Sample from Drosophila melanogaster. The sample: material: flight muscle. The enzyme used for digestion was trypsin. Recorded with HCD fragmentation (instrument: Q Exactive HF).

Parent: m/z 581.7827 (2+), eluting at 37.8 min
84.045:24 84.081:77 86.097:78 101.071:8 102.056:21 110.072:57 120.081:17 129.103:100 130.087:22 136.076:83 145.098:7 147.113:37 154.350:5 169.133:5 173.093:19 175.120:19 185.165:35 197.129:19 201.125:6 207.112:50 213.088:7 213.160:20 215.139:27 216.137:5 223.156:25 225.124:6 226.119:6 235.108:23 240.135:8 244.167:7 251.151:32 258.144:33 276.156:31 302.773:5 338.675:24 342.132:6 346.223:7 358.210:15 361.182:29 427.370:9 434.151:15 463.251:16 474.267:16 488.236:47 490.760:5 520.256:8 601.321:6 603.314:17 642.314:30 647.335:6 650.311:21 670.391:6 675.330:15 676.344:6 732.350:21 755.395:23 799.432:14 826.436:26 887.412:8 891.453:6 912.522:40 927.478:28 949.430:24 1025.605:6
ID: KSC(cam)WIPDEK
P(correct): 99%
Mods: carbamidomethylation on C3; Calculated mass: 1161.5488 Da; Mass error: +1.7 ppm; Explained intensity: 36%; Measured neutral mass: 1161.551 Da
Ion assignments:
m/z 84.045: imm E-H2O
m/z 84.081: imm K-NH3
m/z 86.097: imm L/I
m/z 102.056: imm E
m/z 129.103: y1-H2O
m/z 130.087: y1-NH3
m/z 147.113: y1
m/z 216.137: b2
m/z 258.144: y2-H2O
m/z 276.156: y2
m/z 488.236: y4
m/z 601.321: y5
m/z 647.335: a5
m/z 675.330: b5
m/z 887.412: b7